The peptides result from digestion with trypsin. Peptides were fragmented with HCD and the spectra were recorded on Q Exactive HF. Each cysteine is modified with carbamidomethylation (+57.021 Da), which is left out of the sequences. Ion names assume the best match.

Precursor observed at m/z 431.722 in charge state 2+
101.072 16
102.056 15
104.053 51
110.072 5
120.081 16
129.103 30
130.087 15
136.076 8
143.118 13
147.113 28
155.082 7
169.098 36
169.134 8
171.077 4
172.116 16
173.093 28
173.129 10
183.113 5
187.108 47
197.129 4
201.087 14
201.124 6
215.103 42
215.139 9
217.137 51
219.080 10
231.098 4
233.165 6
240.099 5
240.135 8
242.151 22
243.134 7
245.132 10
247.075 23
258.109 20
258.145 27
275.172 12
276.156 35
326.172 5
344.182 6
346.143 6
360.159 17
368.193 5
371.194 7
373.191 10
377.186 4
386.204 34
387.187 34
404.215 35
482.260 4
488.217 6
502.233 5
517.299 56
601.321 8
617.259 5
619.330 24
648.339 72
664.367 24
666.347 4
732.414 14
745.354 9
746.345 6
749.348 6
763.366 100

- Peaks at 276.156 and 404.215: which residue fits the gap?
  The interval measures 128.059 and matches glutamine (Q), residue mass 128.059.

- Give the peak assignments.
  y(1) at 147.11, y(2) at 276.16, y(3) at 404.22, y(4) at 517.30, y(5) at 648.34, y(6) at 763.37, b(2) at 215.10, b(3) at 346.14, y(1)-H2O at 129.10, y(1)-NH3 at 130.09, y(2)-H2O at 258.15, y(3)-H2O at 386.20, y(3)-NH3 at 387.19, y(6)-H2O at 745.35, y(6)-NH3 at 746.35, a(2) at 187.11, internal ML-CO at 217.14, internal DM-CO at 219.08, internal QE-H2O at 240.10, internal LQ at 242.15, internal ML at 245.13, internal DM at 247.08, internal QE at 258.11, internal DML at 360.16, internal LQE at 371.19, internal MLQ at 373.19, internal DMLQ at 488.22, internal MLQE at 502.23, immonium Q at 101.07, immonium E at 102.06, immonium M at 104.05

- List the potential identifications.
  VDMLQEK
Posterior probability: 0.99

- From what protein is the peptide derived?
  Tetraspanin (LOC116307442, A0A6P8J6P9, Actinia tenebrosa), residues 137 to 143.